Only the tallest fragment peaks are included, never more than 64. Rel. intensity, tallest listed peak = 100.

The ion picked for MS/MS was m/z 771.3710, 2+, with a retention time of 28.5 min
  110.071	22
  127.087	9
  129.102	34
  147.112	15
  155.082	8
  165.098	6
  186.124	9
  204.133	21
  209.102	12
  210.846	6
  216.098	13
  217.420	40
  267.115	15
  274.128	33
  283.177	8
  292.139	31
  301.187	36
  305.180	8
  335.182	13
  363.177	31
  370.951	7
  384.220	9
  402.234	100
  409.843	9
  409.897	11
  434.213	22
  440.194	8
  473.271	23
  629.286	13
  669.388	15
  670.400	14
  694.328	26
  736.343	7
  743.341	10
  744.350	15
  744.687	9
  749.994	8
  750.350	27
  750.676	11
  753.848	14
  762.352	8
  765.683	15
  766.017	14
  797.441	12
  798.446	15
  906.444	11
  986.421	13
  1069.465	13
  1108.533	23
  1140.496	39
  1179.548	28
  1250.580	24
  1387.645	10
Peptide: GPHAASDFSQAAPTGK
Reliability: confident, 99%
Mods: none | Formula: C66H100N20O23 | Calculated mass: 1540.7270 Da | Precursor error: +0.3 ppm | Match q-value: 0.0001 | Residues whose order the peaks leave open: G1-P2, S6-A11
Ions assigned: y(4) at 402.234 | b(12) at 1140.496 | y(1)-H2O at 129.102 | b(3)-H2O at 274.128 | b(3) at 292.139 | b(4) at 363.177 | y(12) at 1179.548 | y(14)^2 at 694.328 | y(13) at 1250.580 | y(5) at 473.271 | y(11) at 1108.533 | b(5) at 434.213 | imm. H at 110.071 | y(2) at 204.133 | y(1) at 147.112 | internal SQ at 216.098 | a(4) at 335.182 | b(11) at 1069.465 | internal HA at 209.102 | y(14) at 1387.645 | y(4)-H2O at 384.220 | y(2)-H2O at 186.124 | a(2) at 127.087 | b(2) at 155.082 | precursor-H2O^2 at 762.352 | y(3) at 305.180

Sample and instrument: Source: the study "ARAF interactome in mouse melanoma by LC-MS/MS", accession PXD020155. The sample was obtained from Mus musculus. Experimental condition: strain: NRAS-mutated mouse melanoma cells; material: cultured melanoma cells; medium: HAM F-12 with 10% fetal bovine serum; extract: anti-ARAF immunoprecipitation, on-bead tryptic digest. The peptides come from proteins digested with trypsin. Measured on Q Exactive HF-X (HCD).